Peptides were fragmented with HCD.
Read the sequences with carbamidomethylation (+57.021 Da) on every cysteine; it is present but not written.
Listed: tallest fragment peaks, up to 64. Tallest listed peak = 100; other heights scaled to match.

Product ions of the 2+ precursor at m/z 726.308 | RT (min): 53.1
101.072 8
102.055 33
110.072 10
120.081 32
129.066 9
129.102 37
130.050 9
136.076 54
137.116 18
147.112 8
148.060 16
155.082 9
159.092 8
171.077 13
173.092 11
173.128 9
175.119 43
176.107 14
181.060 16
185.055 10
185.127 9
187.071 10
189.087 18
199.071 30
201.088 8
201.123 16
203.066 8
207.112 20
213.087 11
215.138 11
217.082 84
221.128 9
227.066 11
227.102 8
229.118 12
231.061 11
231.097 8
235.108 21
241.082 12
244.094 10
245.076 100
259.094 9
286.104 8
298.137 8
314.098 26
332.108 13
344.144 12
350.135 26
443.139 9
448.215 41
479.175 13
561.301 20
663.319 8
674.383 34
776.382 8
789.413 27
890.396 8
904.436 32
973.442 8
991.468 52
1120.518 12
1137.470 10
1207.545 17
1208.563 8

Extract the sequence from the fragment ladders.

Neutral precursor mass: 1450.601 Da, from m/z 726.308 at charge 2+.

y-ion ladder, read starting at the C-terminus, from H2O plus a proton (19.018):
y1 175.119: +156.101 = R
y ion 448.215: +273.096 = a gap (could be C(+57.02) + L/I, or S + W, in either order)
y ion 561.301: +113.086 = L/I
y ion 674.383: +113.082 = L/I
y ion 789.413: +115.030 = D
y ion 904.436: +115.023 = D
y ion 991.468: +87.032 = S
y ion 1120.518: +129.050 = E
y ion 1207.545: +87.027 = S
Difference between MH+ and the last y ion: 244.06 = a gap (could be D + E, in either order)

b series | from N-terminus | start H+ (1.007):
b2 245.076: +244.069 = a gap (could be D + E, or M(+15.99) + P, in either order)
b3 332.108: +87.032 = S

Sequence with mass gaps: [244.069 Da]SESDDLL[273.096 Da]R. L stands for leucine or isoleucine, which have the same mass.

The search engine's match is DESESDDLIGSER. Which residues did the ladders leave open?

The gap of 244.069 is DE, calculated 244.070.
The gap of 273.096 is GSE, calculated 273.096.
Whole peptide: calculated 1450.606 Da, measured 1450.601.

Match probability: 0.90
Ions assigned: {"immonium E": 102.055, "y1": 175.119, "internal-SD-H2O": 185.055, "internal-DL-CO": 201.123, "internal-SD": 203.066, "a2": 217.082, "b2-H2O": 227.066, "internal-DL": 229.118, "internal-DD": 231.061, "b2": 245.076, "b3-H2O": 314.098, "b3": 332.108, "internal-DDL": 344.144, "b4-H2O": 443.139, "y4": 448.215, "y5": 561.301, "y6": 674.383, "y7": 789.413, "y8": 904.436, "y9": 991.468, "y10": 1120.518, "y11": 1207.545}